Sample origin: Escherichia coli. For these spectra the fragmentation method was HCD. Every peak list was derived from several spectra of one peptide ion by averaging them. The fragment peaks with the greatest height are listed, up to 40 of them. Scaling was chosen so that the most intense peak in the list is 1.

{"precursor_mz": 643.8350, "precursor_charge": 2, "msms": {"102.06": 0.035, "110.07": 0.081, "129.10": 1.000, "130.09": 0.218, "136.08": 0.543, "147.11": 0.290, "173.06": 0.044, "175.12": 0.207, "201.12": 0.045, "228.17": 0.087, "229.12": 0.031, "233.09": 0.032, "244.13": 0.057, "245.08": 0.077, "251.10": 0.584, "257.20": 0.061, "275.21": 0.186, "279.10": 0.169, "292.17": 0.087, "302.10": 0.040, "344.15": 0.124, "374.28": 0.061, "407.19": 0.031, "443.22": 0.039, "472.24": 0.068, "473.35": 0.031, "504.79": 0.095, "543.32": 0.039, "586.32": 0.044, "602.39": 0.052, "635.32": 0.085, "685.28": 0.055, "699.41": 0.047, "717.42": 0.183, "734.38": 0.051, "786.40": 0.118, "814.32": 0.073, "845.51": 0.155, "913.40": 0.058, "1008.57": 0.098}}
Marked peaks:
147.11  y1
275.21  y2
374.28  y3
473.35  y4
602.39  y5
717.42  y6
845.51  y7
1008.57  y8
504.79  y8²⁺
586.32  y9²⁺
279.10  b2
685.28  b5
814.32  b6
913.40  b7
129.10  y1-H2O
130.09  y1-NH3
257.20  y2-H2O
699.41  y6-H2O
251.10  a2
635.32  p-NH3²⁺
201.12  EV-CO internal
228.17  VK internal
229.12  EV internal
244.13  KD internal
245.08  DE internal
292.17  YK internal
344.15  DEV internal
407.19  YKD internal
443.22  DEVV internal
472.24  KDEV internal
102.06  Imm-E
136.08  Imm-Y
Likeliest peptide: DYYKDEVVKK
Posterior probability: 99%
Chemical formula: C59H91N13O19
Calculated mass: 1285.6554 Da
Cleavages seen: 9 of 9
From protein: Large ribosomal subunit protein uL5 (rplE, P62399)
Taxon: Escherichia coli
Order not shown by the fragments: none